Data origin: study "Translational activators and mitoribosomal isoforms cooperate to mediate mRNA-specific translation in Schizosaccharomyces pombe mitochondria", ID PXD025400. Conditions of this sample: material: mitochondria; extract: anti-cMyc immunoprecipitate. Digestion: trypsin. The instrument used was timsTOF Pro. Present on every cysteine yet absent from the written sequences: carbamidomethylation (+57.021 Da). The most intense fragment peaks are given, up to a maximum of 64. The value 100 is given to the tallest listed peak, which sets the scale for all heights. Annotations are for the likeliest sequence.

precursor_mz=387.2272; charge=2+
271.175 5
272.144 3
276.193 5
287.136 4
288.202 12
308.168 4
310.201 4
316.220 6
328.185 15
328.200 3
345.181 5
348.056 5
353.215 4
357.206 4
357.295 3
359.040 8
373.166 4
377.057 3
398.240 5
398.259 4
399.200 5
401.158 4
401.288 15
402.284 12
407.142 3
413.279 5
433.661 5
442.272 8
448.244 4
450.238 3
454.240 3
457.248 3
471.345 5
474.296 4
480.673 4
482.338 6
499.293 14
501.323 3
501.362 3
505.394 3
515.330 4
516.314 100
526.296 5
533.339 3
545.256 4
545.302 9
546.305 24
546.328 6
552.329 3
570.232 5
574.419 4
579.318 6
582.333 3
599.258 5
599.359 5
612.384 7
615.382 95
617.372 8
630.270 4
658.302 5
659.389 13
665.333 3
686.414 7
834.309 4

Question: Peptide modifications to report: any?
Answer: Negative.

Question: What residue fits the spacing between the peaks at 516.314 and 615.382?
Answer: The gap is 99.068, which matches valine (V), residue mass 99.068.

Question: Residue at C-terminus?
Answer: R, that is, arginine.

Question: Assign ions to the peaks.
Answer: {"288.20": "y2", "401.29": "y3", "516.31": "y4", "615.38": "y5", "686.41": "y6", "373.17": "b4", "271.18": "y2-NH3", "499.29": "y4-NH3", "328.19": "internal VDL"}

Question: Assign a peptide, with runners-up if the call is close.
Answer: SAVDLIR, probability 99%

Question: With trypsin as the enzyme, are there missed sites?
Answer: Zero missed sites.

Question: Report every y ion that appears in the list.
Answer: y2, y3, y4, y5 and y6.

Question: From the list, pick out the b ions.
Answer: b4.